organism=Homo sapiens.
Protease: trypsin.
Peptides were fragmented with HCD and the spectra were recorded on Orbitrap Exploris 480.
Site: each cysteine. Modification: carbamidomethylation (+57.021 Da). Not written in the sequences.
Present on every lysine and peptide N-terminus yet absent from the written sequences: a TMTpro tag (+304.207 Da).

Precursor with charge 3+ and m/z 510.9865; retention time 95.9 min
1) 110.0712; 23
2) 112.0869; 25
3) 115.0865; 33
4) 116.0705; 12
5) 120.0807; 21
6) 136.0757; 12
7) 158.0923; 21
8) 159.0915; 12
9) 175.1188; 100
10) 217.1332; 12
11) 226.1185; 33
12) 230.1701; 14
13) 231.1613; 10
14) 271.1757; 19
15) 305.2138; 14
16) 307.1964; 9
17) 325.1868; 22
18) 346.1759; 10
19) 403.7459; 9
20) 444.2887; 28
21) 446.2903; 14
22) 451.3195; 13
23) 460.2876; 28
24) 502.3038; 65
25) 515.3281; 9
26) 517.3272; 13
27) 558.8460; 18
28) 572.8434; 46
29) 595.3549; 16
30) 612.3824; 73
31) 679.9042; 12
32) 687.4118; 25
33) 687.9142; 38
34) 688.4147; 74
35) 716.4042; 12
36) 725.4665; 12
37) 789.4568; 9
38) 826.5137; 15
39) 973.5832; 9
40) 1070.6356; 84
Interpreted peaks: y(1) +R at 175.12; y(4) +QVL at 515.33; y(5) +P at 612.38; y(6) +I at 725.47; y(7) +T at 826.51; y(8) +F at 973.58; y(9) +P at 1070.64; b(1)++ +R at 231.16; b(4)++ +PFT at 403.75; b(5)++ +I at 460.29; b(7)++ +PQ at 572.84; y(1)-NH3 at 158.09; y(2)-NH3 at 271.18; y(5)-NH3 at 595.35; b(3)-NH3 at 688.41; b(4)-NH3 at 789.46; int. PQ at 226.12; int. PQV at 325.19; int. PFT at 346.18; imm R-NH3 at 112.09; imm F at 120.08; whole tag at 305.21
Matches:
  RPFTIPQVLR [almost certain]
Modified residues: only the fixed ones; Calculated mass: 1529.9367 Da; Mass error: +0.7 ppm; Share of listed intensity explained: 64%; Protein match: Activating signal cointegrator 1 complex subunit 2 (ASCC2, Q9H1I8); Position in protein: 640-649; Taxon: Homo sapiens; Neutral mass: 1529.938 Da